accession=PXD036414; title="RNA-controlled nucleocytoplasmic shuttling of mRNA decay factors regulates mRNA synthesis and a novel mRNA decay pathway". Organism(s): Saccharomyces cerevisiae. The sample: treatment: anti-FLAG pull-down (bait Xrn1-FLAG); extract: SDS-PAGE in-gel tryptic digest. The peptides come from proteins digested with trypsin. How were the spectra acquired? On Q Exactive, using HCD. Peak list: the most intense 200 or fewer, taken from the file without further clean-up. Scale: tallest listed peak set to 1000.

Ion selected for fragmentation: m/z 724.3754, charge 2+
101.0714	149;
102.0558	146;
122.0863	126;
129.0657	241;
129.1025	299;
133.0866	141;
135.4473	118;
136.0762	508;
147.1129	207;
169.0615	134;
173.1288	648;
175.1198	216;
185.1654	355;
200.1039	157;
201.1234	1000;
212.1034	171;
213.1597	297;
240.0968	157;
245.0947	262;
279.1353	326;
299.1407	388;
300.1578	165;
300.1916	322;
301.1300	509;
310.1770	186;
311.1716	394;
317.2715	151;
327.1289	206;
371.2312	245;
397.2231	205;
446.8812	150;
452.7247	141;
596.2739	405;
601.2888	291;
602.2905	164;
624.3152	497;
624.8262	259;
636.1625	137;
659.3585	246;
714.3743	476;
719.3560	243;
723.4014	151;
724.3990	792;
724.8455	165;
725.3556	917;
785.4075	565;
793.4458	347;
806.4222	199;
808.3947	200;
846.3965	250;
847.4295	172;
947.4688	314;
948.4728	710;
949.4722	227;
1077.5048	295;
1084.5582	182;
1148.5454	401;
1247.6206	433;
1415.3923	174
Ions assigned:
175.1198 → y1
601.2888 → y5
714.3743 → y6
785.4075 → y7
948.4728 → y8
1077.5048 → y9
1148.5454 → y10
1247.6206 → y11
624.3152 → y11²⁺
201.1234 → b2
300.1916 → b3
371.2312 → b4
1084.5582 → y10-CH4SO
173.1288 → a2
300.1578 → internal-VAE
102.0558 → E immonium
136.0762 → Y immonium
602.2905 → y5 iso1
949.4722 → y8 iso1
Best match: TVVAEYAIAM[Oxidation]AHR (99%)
Formula: C63H102N18O19S; Theoretical neutral mass: 1446.7289 Da; Intensity explained: 42%; Bond coverage: 8 of 12; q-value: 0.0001; From protein: Antiviral helicase SKI2 (SKI2, P35207); Protein positions: 358-370; Organism: Saccharomyces cerevisiae; Neutral mass: 1446.736 Da